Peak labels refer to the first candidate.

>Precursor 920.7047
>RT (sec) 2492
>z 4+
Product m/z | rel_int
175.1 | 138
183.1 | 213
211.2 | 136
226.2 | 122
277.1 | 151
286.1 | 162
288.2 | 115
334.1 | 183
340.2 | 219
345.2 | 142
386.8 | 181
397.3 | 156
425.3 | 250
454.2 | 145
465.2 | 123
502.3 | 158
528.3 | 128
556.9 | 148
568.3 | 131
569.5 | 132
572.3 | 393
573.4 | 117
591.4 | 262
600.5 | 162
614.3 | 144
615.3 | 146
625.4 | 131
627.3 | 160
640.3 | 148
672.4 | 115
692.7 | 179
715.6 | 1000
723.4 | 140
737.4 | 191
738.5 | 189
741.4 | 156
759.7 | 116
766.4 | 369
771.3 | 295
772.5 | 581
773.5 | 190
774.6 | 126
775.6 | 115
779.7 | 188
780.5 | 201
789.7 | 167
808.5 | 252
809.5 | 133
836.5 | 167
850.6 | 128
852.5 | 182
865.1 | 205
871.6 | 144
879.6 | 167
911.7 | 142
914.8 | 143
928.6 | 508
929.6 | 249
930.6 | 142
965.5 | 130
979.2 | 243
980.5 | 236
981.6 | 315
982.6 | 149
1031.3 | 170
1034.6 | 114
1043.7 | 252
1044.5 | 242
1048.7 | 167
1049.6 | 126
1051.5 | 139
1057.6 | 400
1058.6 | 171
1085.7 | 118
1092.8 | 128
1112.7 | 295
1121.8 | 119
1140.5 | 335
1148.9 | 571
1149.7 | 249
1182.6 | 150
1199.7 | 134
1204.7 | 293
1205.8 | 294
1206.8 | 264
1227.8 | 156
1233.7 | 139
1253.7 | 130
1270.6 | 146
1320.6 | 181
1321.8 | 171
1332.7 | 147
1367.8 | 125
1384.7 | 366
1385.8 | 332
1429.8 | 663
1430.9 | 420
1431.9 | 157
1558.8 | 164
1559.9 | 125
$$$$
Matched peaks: y1 175.1 | y2 288.2 | y3 425.3 | y4 572.3 | y6 772.5 | y6++ 386.8 | y7 871.6 | y8 928.6 | y9 1057.6 | y10 1204.7 | y12 1332.7 | y13 1429.8 | y13++ 715.6 | y14 1558.8 | y16++ 865.1 | y18++ 979.2 | y19++ 1043.7 | y21++ 1148.9 | y21+++ 766.4 | y22++ 1205.8 | b7 723.4 | b8 836.5 | b9 965.5 | b10 1112.7 | b10++ 556.9 | b11 1199.7 | b11++ 600.5 | b12 1270.6 | b13 1384.7 | b14++ 741.4 | b3-NH3 286.1 | b11-NH3 1182.6 | b12-NH3 1253.7 | a8 808.5 | y4 M+1 573.4 | y6 M+1 773.5 | y8 M+1 929.6 | y9 M+1 1058.6 | b13 M+1 1385.8 | y13 M+1 1430.9 | y14 M+1 1559.9
Matches: {"GMNALHVLEM[+15.9949]SANPLENNGIEPGAFEGVTVFHIR": "50%", "GM[+15.9949]NALHVLEMSANPLENNGIEPGAFEGVTVFHIR": "50%"}
These differ only in where the modification sits.
Protein match: Asporin (Aspn, Q99MQ4)
Taxon: Mus musculus
Precursor neutral mass: 3678.790 Da

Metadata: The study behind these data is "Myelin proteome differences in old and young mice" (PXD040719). The sample under study is from Mus musculus. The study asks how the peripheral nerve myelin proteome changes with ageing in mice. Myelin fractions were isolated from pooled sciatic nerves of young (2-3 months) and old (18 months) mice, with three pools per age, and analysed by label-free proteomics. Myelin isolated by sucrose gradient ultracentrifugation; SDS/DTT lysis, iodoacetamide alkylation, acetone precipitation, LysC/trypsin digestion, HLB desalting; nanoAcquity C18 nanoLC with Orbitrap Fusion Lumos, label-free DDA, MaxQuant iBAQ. Conditions of this sample: strain: C57BL/6J; material: sciatic nerve myelin fraction (pooled nerves); extract: myelin isolated by sucrose gradient ultracentrifugation. enzyme=trypsin. MS2 spectra: HCD, acquired on Orbitrap Fusion Lumos. MS2 resolution: low (0.5 m/z tolerance).